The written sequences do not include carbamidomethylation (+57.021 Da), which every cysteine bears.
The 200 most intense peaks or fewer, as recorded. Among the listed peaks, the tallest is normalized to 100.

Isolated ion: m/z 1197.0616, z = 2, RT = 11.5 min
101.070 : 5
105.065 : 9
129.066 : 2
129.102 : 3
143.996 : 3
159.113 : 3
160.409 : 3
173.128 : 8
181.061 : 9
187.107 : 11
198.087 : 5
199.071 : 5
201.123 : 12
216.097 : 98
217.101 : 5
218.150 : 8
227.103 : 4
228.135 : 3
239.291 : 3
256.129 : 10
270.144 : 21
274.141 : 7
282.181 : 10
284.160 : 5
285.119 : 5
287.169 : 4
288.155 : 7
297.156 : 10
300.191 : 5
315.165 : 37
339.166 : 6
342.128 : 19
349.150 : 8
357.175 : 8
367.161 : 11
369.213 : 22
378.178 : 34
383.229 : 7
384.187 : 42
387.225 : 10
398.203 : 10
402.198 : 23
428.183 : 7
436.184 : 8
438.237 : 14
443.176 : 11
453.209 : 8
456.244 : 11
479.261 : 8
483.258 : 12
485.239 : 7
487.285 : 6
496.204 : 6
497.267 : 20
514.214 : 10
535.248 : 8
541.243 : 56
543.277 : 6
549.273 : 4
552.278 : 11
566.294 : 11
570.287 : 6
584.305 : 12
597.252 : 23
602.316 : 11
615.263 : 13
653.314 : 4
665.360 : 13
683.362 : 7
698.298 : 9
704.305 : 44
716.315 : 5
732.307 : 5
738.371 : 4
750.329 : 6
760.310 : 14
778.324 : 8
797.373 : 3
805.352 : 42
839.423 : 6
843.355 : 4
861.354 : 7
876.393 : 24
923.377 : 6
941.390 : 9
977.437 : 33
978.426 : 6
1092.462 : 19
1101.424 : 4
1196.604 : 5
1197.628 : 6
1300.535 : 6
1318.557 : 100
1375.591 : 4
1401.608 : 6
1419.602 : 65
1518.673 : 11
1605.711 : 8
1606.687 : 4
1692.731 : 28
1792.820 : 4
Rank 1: SQVSLSVSSVTPEDTATYYCAK
Confidence: 99%
Mods: only the fixed ones
Elemental formula: C102H161N25O39S
Monoisotopic mass: 2392.1104 Da
Explained intensity: 70%
Measured neutral mass: 2392.109 Da
Order not shown by the fragments: S1-Q2, L5-S6, P12-E13, A21-K22
Identified fragments:
  218.150 y2
  378.178 y3
  541.243 y4
  704.305 y5
  805.352 y6
  876.393 y7
  977.437 y8
  1092.462 y9
  1318.557 y11
  1419.602 y12
  1518.673 y13
  1605.711 y14
  1692.731 y15
  216.097 b2
  315.165 b3
  402.198 b4
  602.316 b6
  129.102 y1-H2O
  201.123 y2-NH3
  1300.535 y11-H2O
  1401.608 y12-H2O
  198.087 b2-H2O
  199.071 b2-NH3
  297.156 b3-H2O
  384.187 b4-H2O
  497.267 b5-H2O
  584.305 b6-H2O
  683.362 b7-H2O
  287.169 a3
  159.113 int. VS-CO
  187.107 int. VS
  227.103 int. PE
  228.135 int. QV
  256.129 int. SVS-H2O
  270.144 int. SLS-H2O
  274.141 int. SVS
  282.181 int. VSL-H2O
  288.155 int. SLS
  300.191 int. VSL
  342.128 int. PED
  387.225 int. VSLS
  428.183 int. TYY
  443.176 int. TPED
  514.214 int. PEDTA
  615.263 int. PEDTAT
  101.070 imm Q
  217.101 b2 iso1

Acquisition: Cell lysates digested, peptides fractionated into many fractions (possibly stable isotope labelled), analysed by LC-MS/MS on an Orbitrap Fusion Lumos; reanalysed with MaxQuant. The digestion used trypsin. Data acquired on Orbitrap Fusion Lumos.